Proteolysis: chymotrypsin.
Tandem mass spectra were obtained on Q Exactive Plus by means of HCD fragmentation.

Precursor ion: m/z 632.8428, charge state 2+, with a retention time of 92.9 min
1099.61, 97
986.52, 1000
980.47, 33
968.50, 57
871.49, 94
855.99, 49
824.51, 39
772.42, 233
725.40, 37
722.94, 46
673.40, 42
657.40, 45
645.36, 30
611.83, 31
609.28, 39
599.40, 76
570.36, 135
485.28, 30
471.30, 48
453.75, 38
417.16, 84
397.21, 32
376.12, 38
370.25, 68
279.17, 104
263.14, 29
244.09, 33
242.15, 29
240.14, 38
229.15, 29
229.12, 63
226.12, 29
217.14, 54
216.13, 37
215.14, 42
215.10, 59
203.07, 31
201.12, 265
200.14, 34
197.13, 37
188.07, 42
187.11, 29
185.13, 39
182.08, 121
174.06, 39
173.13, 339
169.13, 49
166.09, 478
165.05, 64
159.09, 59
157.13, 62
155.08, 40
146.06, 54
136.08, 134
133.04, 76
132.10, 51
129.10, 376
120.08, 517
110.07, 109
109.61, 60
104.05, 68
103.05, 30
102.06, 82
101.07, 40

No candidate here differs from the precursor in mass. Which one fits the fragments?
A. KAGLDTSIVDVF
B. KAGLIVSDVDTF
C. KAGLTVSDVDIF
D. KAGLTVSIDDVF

The answer is C.

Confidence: 99%
Ions assigned:
| m/z | ion |
|---|---|
| 986.52 | b10+ |
| 120.08 | imm F |
| 166.09 | y1+ |
| 173.13 | int. TV-CO |
| 201.12 | int. TV |
| 772.42 | b8+ |
| 570.36 | b6+ |
| 279.17 | y2+ |
| 1099.61 | b11+ |
| 871.49 | b9+ |
| 417.16 | int. SDVD |
| 370.25 | b4+ |
| 229.12 | int. DI |
| 215.10 | int. DV |
| 968.50 | b10-H2O+ |
| 471.30 | b5+ |
| 657.40 | b7+ |
| 215.14 | int. LT |
| 240.14 | b3-NH3+ |
| 197.13 | int. LT-H2O |
| 200.14 | b2+ |
| 203.07 | int. SD |
| 187.11 | int. VS |
| 242.15 | int. AGL |